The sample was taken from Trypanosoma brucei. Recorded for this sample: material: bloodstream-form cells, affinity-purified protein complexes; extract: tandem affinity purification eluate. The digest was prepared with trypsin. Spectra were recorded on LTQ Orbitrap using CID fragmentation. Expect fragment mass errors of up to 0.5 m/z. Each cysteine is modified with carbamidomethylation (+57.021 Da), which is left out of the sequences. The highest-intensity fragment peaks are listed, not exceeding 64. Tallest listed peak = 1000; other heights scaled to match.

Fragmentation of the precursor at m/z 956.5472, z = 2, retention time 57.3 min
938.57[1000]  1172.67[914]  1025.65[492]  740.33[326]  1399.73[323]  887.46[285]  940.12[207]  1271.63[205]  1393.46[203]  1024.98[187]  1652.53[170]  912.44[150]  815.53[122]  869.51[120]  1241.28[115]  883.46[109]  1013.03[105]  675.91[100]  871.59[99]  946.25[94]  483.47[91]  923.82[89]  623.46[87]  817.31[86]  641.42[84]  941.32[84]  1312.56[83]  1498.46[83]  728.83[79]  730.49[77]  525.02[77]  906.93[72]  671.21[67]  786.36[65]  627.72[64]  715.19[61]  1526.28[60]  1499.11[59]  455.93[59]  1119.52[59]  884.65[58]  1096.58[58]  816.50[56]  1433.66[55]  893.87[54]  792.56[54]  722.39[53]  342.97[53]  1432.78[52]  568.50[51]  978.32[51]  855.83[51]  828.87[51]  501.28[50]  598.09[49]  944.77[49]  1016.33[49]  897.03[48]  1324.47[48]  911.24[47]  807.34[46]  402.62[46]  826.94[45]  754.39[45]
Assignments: 483.47: y4-H2O | 501.28: y4 | 623.46: b7-H2O | 641.42: b7 | 671.21: y6 | 722.39: b8-H2O | 740.33: b8 | 807.34: y15++ | 869.51: b9-H2O | 871.59: y17++ | 887.46: b9 | 906.93: y18++ | 938.57: y9 | 1025.65: y10 | 1172.67: y11 | 1271.63: y12 | 1312.56: b14 | 1399.73: y13
Proposed sequence: VAAGDVQVFSPAVAVQLLK 99%
Mods: none | Formula: C88H146N22O25 | Theoretical neutral mass: 1911.0829 Da | Share of listed intensity explained: 55% | Backbone bonds with an ion: 11 of 18 | Protein match: Pentacotripeptide-repeat region of PRORP domain-containing protein (Tb09.211.3720, Q38DD7) | Location: 508-526 | Organism: Trypanosoma brucei